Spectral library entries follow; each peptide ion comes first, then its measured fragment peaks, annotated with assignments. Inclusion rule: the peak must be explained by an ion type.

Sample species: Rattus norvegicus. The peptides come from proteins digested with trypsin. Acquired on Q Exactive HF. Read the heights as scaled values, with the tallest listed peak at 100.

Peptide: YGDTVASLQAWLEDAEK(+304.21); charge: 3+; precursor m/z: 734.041
136.0757; 32 = Y immonium
159.0766; 9 = internal-AS
159.0916; 78 = W immonium
173.1284; 6 = internal-TV-CO
187.0714; 5 = internal-DA
201.1233; 7 = internal-TV
215.1390; 7 = internal-LE-CO
221.0921; 5 = b2
242.1499; 5 = internal-LQ
243.1340; 9 = internal-LE
245.0768; 7 = internal-ED
258.1237; 15 = internal-AW
305.2145; 11 = whole tag
329.1824; 5 = internal-SLQ
336.1193; 12 = b3
358.1607; 9 = internal-LED
386.1828; 5 = internal-QAW
400.2190; 9 = internal-ASLQ
419.1564; 9 = b4-H2O
437.1666; 7 = b4
451.3199; 100 = y1
508.2401; 5 = a5
518.2247; 7 = b5-H2O
536.2349; 5 = b5
562.3522; 20 = y2-H2O
580.3624; 70 = y2
589.2619; 5 = b6-H2O
607.2721; 6 = b6
651.3998; 40 = y3
676.2950; 7 = b7-H2O
766.4269; 50 = y4
789.3788; 10 = b8-H2O
807.3875; 5 = b8
877.4590; 15 = y5-H2O
895.4688; 45 = y5
935.4469; 9 = b9
988.4728; 11 = b10-H2O
1006.4836; 19 = b10
1008.5543; 18 = y6
ID confidence: secure, 99%